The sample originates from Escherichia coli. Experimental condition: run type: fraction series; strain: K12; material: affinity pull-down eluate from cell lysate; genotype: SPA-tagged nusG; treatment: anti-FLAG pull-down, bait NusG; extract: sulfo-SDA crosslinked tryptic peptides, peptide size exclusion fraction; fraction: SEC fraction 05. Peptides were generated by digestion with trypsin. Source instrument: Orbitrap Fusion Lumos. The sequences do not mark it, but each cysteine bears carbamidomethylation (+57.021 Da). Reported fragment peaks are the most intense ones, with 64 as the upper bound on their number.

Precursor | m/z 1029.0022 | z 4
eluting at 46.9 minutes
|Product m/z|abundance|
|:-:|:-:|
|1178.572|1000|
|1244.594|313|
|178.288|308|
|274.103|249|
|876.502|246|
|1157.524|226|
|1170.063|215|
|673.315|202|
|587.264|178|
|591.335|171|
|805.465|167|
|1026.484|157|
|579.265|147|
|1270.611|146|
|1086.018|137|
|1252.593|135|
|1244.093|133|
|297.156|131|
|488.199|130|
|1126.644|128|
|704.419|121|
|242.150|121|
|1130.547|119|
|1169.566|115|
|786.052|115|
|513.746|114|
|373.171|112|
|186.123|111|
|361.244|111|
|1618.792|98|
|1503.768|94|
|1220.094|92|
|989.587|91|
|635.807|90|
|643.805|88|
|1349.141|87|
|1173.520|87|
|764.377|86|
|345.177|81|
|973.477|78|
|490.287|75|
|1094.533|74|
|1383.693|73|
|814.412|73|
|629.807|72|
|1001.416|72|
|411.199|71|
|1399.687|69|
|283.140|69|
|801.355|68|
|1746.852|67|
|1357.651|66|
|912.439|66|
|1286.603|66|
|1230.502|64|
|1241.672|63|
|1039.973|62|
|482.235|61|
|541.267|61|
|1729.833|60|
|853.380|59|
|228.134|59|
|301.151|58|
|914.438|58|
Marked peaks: int GK (186.123) | int QV (228.134) | int LQ (242.150) | b3 (274.103) | int PAQ (297.156) | int DGK (301.151) | a4 (345.177) | y3 (361.244) | b4 (373.171) | int PAQN (411.199) | int PAQNA (482.235) | b5 (488.199) | y4 (490.287) | b12^2+ (513.746) | b13^2+ (587.264) | y5 (591.335) | b14^2+ (643.805) | b7 (673.315) | y6 (704.419) | b16^2+ (764.377) | y21^3+ (786.052) | y7 (805.465) | y8 (876.502) | b10 (912.439) | y17^2+ (973.477) | y9 (989.587) | b12 (1026.484) | y19-NH3^2+ (1086.018) | y19^2+ (1094.533) | y10 (1126.644) | y21-H2O^2+ (1169.566) | y21-NH3^2+ (1170.063) | b13 (1173.520) | y21^2+ (1178.572) | y11 (1241.672) | y22^2+ (1244.093) | y22^2+ 13C (1244.594) | b14 (1286.603) | y24-NH3^2+ (1349.141) | y24^2+ (1357.651) | b15 (1399.687) | y13 (1503.768) | y14 (1618.792) | y15-NH3 (1729.833) | y15 (1746.852)
Hits:
1. TGDVDGKPAAGGM(+15.99)LLQVMPAQNAQQDDFDHLATLTETIK - 95%
Theoretical neutral mass: 4111.9831 Da
Precursor error: -0.8 ppm
Explained intensity: 75%
Measured neutral mass: 4111.980 Da